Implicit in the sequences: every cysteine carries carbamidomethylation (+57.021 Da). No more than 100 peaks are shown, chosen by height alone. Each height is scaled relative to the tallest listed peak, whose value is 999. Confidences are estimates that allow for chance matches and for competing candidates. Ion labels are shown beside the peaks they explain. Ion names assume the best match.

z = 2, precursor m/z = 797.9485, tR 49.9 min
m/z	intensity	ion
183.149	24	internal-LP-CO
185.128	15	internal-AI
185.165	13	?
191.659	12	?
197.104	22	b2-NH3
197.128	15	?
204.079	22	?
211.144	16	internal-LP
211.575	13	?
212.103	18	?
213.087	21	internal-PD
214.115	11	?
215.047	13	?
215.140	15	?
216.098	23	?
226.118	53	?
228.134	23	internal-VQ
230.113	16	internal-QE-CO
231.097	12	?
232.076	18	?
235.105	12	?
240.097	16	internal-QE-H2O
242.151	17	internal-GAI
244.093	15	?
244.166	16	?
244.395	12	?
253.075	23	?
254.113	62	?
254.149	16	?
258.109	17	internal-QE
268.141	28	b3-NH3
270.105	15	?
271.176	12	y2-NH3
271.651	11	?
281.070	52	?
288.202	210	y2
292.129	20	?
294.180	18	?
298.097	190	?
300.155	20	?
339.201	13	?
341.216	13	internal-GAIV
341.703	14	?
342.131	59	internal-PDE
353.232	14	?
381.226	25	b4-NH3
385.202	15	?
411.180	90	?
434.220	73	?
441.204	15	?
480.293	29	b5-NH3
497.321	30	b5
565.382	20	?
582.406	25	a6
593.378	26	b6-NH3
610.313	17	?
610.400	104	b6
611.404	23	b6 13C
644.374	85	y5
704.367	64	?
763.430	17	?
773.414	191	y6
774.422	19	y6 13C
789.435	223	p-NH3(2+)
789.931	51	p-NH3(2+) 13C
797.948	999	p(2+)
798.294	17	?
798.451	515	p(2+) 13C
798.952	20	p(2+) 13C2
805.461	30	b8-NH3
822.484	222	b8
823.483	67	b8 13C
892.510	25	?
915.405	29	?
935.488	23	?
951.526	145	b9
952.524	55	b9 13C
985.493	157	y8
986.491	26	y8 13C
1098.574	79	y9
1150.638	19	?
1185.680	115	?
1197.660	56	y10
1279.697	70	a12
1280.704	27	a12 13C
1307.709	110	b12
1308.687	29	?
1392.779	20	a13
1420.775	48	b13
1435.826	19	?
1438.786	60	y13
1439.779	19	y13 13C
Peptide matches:
1. RGAIVLPDEVQELR (99%)
Modified residues: none
Elemental formula: C69H119N21O22
Mass error: -0.9 ppm
Intensity explained: 75%
Bonds covered: 8 of 13
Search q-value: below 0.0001
From protein: Uncharacterized protein (LMXM_07_0570, E9AL69)
Location: 64-77
Taxon: Leishmania mexicana
Precursor neutral mass: 1593.882 Da

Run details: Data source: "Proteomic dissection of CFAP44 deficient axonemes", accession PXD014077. In terms of species, the sample is from Leishmania mexicana MHOM/GT/2001/U1103. Promastigotes extracted with 1% octylglucoside, then 1M NaCl; flagellar skeletons purified by sucrose gradient centrifugation; FASP tryptic digestion; LC-MS/MS on Q Exactive; label-free quantitation (SINQ). Peptides were generated by digestion with trypsin. Acquired on Q Exactive with HCD.